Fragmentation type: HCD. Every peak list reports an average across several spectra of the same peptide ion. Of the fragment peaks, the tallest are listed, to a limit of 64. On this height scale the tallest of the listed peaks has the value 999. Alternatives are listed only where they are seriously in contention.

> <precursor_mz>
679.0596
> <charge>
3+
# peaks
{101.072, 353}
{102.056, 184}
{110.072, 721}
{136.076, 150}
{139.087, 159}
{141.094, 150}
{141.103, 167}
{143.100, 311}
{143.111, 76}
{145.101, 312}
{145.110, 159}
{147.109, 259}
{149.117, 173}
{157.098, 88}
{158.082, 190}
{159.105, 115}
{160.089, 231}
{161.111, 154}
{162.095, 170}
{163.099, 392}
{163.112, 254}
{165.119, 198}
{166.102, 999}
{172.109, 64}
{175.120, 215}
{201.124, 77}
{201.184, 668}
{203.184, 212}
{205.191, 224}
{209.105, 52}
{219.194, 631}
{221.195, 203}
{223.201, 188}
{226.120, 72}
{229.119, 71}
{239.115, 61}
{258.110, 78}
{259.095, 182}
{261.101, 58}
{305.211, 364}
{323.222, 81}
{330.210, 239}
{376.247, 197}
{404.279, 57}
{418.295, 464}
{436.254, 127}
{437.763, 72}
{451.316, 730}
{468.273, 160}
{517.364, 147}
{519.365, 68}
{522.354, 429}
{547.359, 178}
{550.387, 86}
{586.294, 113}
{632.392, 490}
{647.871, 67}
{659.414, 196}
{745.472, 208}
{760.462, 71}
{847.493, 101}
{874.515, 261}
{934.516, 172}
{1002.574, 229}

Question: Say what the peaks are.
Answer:
imm(Q): 101.072
imm(E): 102.056
imm(H): 110.072
intact tag: 305.211
y3^2: 330.210
b1: 418.295
y1: 451.316
b2: 517.364
y2: 522.354
b3: 632.392
y3: 659.414
b4: 745.472
y4: 760.462
y5: 847.493
b5: 874.515
y6: 934.516
b6: 1002.574

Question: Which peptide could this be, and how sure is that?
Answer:
  (+304.21)-LVDIEQVSSTHAK(+304.21) (99%)

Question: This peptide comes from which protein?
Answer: DNA-directed RNA polymerase subunit alpha (rpoA, P0A7Z4), residues 13 to 25.

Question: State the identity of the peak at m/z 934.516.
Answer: m/z 934.516 is labelled y6, which refers to the last 6 residues (SSTHAK), charge 1+.

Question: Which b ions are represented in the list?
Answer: b1, b2, b3, b4, b5 and b6.